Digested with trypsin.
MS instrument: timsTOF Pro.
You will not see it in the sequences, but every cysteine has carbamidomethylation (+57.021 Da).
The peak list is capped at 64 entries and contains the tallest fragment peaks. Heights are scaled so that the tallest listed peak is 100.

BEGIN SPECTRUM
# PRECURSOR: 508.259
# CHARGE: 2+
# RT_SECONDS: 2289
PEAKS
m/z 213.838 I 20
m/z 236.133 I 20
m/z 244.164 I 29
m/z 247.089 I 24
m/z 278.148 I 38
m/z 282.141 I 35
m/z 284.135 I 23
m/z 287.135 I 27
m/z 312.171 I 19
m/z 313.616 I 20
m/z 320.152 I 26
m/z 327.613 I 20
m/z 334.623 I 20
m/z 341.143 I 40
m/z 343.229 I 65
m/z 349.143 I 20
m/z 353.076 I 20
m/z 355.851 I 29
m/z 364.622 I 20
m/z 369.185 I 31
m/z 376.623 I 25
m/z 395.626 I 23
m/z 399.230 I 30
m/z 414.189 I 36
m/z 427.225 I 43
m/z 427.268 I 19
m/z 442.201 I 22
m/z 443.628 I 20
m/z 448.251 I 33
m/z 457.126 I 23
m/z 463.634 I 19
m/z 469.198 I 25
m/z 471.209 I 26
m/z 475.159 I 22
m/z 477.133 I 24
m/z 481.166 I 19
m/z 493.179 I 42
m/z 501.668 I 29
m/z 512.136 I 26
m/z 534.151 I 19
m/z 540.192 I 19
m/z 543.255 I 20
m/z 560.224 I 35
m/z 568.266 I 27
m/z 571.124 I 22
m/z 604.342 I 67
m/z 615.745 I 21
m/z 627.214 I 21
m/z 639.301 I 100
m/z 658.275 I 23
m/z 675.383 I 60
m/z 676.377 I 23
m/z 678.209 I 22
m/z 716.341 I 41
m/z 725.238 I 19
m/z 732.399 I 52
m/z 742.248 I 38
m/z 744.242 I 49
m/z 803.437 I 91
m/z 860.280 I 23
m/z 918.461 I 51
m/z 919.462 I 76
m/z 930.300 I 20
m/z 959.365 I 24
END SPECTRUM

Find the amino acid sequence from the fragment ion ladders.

The precursor at m/z 508.259 with charge 2+ has a neutral mass of 1014.503 Da.

Series: y; read from: C-terminus; start: water plus a proton (19.018):
y2 278.148: +259.130 = a gap that fits K + M (order open)
y4 448.251: +170.103 = a gap that fits A + V, or G + L/I (order open)
y? 604.342: +156.091 = a gap that fits R, or G + V (order open)
y? 675.383: +71.041 = A
y? 732.399: +57.016 = G
y? 803.437: +71.038 = A
y? 918.461: +115.024 = D
Final y -> MH+: 97.05 = P

b series read N-terminus first; origin at a proton (1.007):
b? 341.143: +340.136 = unidentified residues
b? 469.198: +128.055 = a gap that fits Q, or A + G (order open)
b? 568.266: +99.068 = V
b? 639.301: +71.035 = A
From the last b ion to the whole peptide (MH+, less water): 358.20 = unidentified residues

From b 469.198, y 604.342 and the neutral mass: 57.02 = G
From b 639.301, y 278.148 and the neutral mass: 99.07 = V

From these steps alone: PDAGAGVAV[259.130].

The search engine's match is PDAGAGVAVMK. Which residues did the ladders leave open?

MK accounts for the 259.130 gap (calc. 259.135).
Calculated mass 1014.517 Da; observed 1014.503 Da.

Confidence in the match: 0.99
Peak identities:
mz,ion
278.15,y2
341.14,b4
448.25,y4
469.20,b6
568.27,b7
604.34,y6
639.30,b8
675.38,y7
732.40,y8
803.44,y9
918.46,y10